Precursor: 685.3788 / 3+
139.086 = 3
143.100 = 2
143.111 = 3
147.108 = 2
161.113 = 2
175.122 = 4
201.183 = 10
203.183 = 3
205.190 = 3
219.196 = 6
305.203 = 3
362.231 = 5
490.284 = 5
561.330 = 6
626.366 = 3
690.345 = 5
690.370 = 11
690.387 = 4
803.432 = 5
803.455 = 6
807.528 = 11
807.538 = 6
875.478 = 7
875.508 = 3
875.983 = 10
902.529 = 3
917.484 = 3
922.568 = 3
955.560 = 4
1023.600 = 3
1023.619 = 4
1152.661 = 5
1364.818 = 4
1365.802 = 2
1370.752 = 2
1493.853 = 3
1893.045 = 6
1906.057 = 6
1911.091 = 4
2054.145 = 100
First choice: [iTRAQ8plex]-GQAELVETDSLK[iTRAQ8plex]R
P(correct): 99%
Modifications: an iTRAQ 8-plex tag on the N-terminus and an iTRAQ 8-plex tag on K12; Measured neutral mass: 2053.115 Da; Order not shown by the fragments: S10-K12
Fragment annotation:
690.370  b4+
561.330  b3+
807.538  y4+
803.455  b5+
362.231  b1+
490.284  b2+
1152.661  y7+
1364.818  y9+
1023.619  y6+
175.122  y1+
902.529  b6+
1493.853  y10+
922.568  y5+
626.366  y8++

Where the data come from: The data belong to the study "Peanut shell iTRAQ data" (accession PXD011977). The sample was obtained from Arachis hypogaea. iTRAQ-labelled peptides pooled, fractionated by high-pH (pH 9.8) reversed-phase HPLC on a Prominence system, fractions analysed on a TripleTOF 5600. Sample details: run type: fraction series; material: shell; extract: high-pH reversed-phase peptide fraction; itraq channels: mixed treatment conditions. Digestion enzyme: trypsin. Data acquired on TripleTOF 5600.